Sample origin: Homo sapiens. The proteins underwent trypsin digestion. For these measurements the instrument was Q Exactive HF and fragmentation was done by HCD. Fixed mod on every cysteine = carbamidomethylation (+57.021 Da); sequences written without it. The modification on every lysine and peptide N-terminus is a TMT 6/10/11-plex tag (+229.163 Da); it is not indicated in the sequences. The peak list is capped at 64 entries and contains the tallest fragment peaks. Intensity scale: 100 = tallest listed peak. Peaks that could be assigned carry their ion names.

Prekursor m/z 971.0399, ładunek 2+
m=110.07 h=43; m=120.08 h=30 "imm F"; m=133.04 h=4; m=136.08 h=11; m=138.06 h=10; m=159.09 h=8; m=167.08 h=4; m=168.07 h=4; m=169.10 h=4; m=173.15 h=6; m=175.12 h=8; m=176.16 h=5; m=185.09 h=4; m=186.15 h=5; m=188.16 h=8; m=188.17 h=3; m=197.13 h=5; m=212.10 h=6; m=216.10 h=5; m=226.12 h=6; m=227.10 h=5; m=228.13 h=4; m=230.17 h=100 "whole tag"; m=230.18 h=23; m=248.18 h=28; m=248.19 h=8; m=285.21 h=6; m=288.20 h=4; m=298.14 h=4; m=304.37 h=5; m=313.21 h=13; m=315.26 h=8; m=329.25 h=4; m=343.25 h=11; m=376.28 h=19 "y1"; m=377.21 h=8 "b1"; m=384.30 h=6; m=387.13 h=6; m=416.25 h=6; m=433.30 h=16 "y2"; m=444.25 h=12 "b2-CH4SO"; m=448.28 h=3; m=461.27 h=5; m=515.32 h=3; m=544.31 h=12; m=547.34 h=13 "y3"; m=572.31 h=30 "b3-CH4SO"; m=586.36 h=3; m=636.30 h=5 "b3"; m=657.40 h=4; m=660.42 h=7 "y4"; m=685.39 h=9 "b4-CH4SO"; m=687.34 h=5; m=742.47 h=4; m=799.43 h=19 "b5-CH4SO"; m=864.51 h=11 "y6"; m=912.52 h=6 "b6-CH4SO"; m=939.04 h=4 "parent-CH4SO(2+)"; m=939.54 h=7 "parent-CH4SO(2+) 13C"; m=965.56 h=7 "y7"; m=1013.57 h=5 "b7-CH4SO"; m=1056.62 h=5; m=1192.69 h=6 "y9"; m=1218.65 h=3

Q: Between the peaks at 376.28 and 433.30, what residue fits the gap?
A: Gap: 57.02 | Match: glycine (G) | Residue mass: 57.02

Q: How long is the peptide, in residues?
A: 13 residues.

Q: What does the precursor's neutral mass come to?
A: 1940.065 Da, found by subtracting 1.00728 from the m/z and multiplying the difference by 2.

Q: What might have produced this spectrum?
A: M[Oxidation]MQINLTGFLNGK 0.98